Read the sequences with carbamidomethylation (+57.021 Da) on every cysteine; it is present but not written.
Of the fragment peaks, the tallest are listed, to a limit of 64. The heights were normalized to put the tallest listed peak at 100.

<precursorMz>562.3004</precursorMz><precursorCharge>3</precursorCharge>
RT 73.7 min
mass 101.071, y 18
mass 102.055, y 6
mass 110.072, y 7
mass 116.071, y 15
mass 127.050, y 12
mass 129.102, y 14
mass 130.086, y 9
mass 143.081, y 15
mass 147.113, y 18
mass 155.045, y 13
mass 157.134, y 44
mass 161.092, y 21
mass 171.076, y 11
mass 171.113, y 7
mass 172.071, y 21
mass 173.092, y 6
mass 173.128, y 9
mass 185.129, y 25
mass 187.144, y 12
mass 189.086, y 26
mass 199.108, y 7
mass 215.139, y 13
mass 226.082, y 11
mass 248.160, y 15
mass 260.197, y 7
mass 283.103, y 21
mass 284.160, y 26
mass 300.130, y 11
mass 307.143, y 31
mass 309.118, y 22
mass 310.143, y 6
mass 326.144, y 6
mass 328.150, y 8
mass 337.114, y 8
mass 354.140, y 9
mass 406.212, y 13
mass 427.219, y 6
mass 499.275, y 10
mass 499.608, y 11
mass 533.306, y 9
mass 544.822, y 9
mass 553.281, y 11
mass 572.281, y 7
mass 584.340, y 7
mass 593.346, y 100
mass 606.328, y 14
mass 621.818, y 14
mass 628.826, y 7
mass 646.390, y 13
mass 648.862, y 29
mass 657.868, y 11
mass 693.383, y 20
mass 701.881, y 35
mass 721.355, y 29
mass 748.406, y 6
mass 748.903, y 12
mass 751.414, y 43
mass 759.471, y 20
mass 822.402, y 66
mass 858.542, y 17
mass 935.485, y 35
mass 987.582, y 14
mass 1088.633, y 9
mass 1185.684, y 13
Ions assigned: y10²⁺ (593.35), y11-H2O²⁺ (648.86), b3-NH3 (283.10), b2 (172.07), y12²⁺ (693.38), y6 (759.47), y1 (147.11), imm Q (101.07), y7 (858.54), y2 (248.16), y2-NH3²⁺ (116.07), y1-H2O (129.10), y8 (987.58), y10 (1185.68), b2-NH3 (155.05), y5 (646.39), y13-NH3²⁺ (748.90), y11²⁺ (657.87), b3 (300.13), y4 (533.31), y1-NH3 (130.09), y9 (1088.63), y9²⁺ (544.82), b4-NH3 (354.14), internal EPT (328.15), y10-H2O²⁺ (584.34), imm E (102.06), y13-H2O²⁺ (748.41), internal PTEV (427.22)
Sequence: GNQAEPTEVIIRETK - confident, 99%
Chemical formula: C71H121N21O26
Share of listed intensity explained: 43%
Backbone bonds with an ion: 12 of 14
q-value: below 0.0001
Protein's organism: Homo sapiens
Measured neutral mass: 1683.879 Da

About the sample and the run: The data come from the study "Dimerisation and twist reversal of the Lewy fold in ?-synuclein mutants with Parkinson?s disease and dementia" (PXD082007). Sampled organism(s): Homo sapiens. Experimental condition: material: brain; extract: sarkosyl-insoluble fraction; clinical group: Parkinson's disease; method: label-free LC-MS/MS, Q Exactive Plus. Peptides were produced with trypsin as the protease. Method used for fragmentation: HCD.